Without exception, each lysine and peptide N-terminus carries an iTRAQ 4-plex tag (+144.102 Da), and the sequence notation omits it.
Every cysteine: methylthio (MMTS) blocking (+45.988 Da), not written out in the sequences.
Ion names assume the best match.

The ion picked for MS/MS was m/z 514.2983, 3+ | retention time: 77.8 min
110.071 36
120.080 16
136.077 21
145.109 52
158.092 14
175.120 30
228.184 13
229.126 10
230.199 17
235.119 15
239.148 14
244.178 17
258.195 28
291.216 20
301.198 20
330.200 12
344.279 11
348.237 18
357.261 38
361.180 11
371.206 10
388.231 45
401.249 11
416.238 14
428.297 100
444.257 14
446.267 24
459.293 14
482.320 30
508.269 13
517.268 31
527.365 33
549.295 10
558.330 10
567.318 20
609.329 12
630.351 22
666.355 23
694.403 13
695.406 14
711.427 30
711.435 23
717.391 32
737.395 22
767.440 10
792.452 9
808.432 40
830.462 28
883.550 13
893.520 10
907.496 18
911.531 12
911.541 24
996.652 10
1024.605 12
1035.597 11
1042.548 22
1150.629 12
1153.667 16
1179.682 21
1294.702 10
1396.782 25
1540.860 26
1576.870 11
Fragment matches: [(145.109, "tag ion"), (388.231, "y4"), (717.391, "y7"), (517.268, "y5"), (175.120, "y1"), (711.427, "b5"), (482.320, "b3-NH3"), (830.462, "y8"), (911.541, "b7"), (1042.548, "y10"), (630.351, "y6"), (244.178, "b1"), (1153.667, "b9"), (158.092, "y1-NH3"), (694.403, "b5-NH3"), (883.550, "a7"), (371.206, "y4-NH3"), (229.126, "y2-NH3"), (893.520, "b7-H2O")]
Putative peptide: VVRPDLSLEAAAR
Posterior probability: 0.99
Formula: C64[13C]3H117N20[15N]O20
Theoretical neutral mass: 1539.8855 Da
Error: -8.0 ppm
Intensity explained: 34%
Protein match: Peptidase (DN052_10815, A0A2W1K380)
Observed mass: 1539.873 Da
Order taken from the database: V2-R3, P4-D5

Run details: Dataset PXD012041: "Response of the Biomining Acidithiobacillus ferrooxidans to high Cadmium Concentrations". The sample derives from Acidithiobacillus ferrooxidans ATCC 53993. Conditions of this sample: strain: ATCC 53993; material: cells; itraq mix: control (114), adapted to 100 mM CdSO4 (115), 60 min shock in 75 mM CdSO4 (116). Protease: trypsin. The instrument was TripleTOF 5600.